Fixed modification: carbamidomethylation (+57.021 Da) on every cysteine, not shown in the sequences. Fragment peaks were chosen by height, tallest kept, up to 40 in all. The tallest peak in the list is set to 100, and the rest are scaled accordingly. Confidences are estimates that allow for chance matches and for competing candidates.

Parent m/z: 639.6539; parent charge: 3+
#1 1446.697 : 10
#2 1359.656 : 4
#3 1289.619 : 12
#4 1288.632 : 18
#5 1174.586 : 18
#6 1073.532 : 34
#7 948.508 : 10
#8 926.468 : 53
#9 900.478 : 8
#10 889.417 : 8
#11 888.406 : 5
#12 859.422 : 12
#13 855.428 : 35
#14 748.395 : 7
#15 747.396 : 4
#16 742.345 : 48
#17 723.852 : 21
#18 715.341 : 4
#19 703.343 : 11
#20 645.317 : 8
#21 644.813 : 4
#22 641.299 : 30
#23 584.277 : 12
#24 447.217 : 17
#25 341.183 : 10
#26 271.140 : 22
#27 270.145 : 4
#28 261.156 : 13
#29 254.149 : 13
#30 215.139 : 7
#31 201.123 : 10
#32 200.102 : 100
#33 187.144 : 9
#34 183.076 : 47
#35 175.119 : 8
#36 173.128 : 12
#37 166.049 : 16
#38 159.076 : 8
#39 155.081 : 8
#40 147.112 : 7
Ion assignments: [(200.102, "b2"), (926.468, "y9"), (742.345, "y7"), (183.076, "b2-NH3"), (855.428, "y8"), (1073.532, "y10"), (641.299, "y6"), (271.140, "b3"), (723.852, "y14++"), (1174.586, "y11"), (1288.632, "y12"), (447.217, "y4"), (261.156, "y2"), (859.422, "y17++"), (584.277, "y5"), (173.128, "int. SL-CO"), (1446.697, "y14"), (201.123, "int. SL"), (187.144, "int. IT-CO"), (159.076, "int. AS"), (147.112, "y1"), (215.139, "int. IT"), (1359.656, "y13"), (644.813, "y12++"), (715.341, "y14-NH3++")]
Putative peptide: AQASLSANTFAITGHGENK
Certainty: 99%
Calculated monoisotopic mass: 1915.9388 Da; Matched intensity: 81%; Bonds covered: 15 of 18; Protein match: Transcription factor BTF3 (100114193, A0A7M7GC88); Residues the ladder does not order: A1-Q2, S4-L5, G16-E17

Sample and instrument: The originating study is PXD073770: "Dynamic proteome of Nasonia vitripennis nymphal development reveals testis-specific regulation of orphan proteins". The sample was taken from Nasonia vitripennis. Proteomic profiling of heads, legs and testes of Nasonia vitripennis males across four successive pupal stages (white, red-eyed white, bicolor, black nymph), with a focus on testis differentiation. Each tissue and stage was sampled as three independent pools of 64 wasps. The protease used was trypsin. Acquired on Q Exactive HF.